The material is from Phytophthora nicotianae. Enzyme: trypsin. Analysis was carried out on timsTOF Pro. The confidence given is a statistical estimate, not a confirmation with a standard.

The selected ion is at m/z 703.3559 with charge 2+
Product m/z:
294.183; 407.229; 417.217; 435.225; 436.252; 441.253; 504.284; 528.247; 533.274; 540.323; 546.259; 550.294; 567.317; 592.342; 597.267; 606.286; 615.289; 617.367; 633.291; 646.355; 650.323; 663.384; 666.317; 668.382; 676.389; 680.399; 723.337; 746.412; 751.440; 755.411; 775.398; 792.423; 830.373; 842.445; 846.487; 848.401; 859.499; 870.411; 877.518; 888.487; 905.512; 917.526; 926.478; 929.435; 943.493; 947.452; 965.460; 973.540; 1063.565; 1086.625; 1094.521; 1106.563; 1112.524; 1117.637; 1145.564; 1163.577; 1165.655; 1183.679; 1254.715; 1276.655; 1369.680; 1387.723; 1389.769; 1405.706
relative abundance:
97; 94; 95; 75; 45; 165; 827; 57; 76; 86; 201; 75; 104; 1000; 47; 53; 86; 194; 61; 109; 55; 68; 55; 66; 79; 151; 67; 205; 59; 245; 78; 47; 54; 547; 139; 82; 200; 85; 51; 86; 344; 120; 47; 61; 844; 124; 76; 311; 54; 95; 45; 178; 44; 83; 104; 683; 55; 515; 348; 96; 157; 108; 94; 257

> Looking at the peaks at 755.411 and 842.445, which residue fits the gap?
Subtraction gives 87.034, which matches the residue mass of serine (S) (87.032).

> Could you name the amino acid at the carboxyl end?
Phenylalanine, F.

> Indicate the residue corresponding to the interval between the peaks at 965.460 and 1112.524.
The spacing comes out at 147.064. That corresponds to phenylalanine (F), residue mass 147.068.

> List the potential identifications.
1. ELGYTSSQVFKF	0.99

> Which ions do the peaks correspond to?
943.493: y_8 | 1163.577: y_10 | 842.445: y_7 | 1405.706: p | 755.411: y_6 | 546.259: b_5-H2O | 1106.563: y_9 | 441.253: y_3 | 947.452: b_9-H2O | 1145.564: y_10-H2O | 294.183: y_2 | 1276.655: y_11 | 540.323: y_4 | 965.460: b_9 | 435.225: internal LGYT | 668.382: y_5 | 633.291: b_6-H2O | 926.478: y_8-NH3 | 1094.521: b_10-H2O | 1112.524: b_10

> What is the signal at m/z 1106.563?
The signal at m/z 1106.563 corresponds to y_9, namely the last 9 residues (YTSSQVFKF), charge 1+.